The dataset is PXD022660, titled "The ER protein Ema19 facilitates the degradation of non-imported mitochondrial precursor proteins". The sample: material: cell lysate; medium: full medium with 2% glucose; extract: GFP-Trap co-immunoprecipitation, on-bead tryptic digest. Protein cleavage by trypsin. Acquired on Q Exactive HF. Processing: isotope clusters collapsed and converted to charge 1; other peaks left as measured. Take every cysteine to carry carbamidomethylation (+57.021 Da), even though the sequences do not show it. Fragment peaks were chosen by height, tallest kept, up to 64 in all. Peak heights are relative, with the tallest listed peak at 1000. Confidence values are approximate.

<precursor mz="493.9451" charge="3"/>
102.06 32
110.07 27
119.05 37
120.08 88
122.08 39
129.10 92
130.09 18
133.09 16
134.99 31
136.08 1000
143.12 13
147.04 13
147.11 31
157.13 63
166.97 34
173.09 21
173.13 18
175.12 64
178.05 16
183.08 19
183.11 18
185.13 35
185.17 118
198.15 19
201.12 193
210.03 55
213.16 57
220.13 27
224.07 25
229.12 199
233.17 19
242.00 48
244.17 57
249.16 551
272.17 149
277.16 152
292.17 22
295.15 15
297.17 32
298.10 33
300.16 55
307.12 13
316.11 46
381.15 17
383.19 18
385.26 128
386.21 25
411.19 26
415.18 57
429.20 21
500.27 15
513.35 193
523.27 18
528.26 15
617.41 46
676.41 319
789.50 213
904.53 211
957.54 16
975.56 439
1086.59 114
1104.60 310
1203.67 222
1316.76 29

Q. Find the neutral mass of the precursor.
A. Result 1478.813 Da; calc: (m/z − 1.00728) × 3.

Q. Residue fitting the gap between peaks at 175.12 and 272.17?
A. For a gap of 97.05, the match is proline (P), with residue mass 97.05.

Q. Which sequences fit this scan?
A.
  YLVEADLYKLPR | 0.99

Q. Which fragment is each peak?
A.
m/z 102.06: immonium E
m/z 136.08: immonium Y
m/z 175.12: y1
m/z 185.17: LV-CO internal
m/z 201.12: VE-CO internal
m/z 213.16: LV internal
m/z 229.12: VE internal
m/z 249.16: a2
m/z 272.17: y2
m/z 277.16: b2
m/z 292.17: YK internal
m/z 298.10: EAD-H2O internal
m/z 300.16: VEA internal
m/z 316.11: EAD internal
m/z 385.26: y3
m/z 415.18: VEAD internal
m/z 429.20: EADL internal
m/z 513.35: y4
m/z 676.41: y5
m/z 789.50: y6
m/z 904.53: y7
m/z 975.56: y8
m/z 1086.59: y9-H2O
m/z 1104.60: y9
m/z 1203.67: y10
m/z 1316.76: y11

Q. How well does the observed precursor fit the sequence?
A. The theoretical value, m/z 493.9450, yields a relative error of +0.1 ppm.

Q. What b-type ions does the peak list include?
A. b2.

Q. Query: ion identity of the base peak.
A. The peak at m/z 136.08 belongs to immonium Y, i.e. the immonium ion of tyrosine.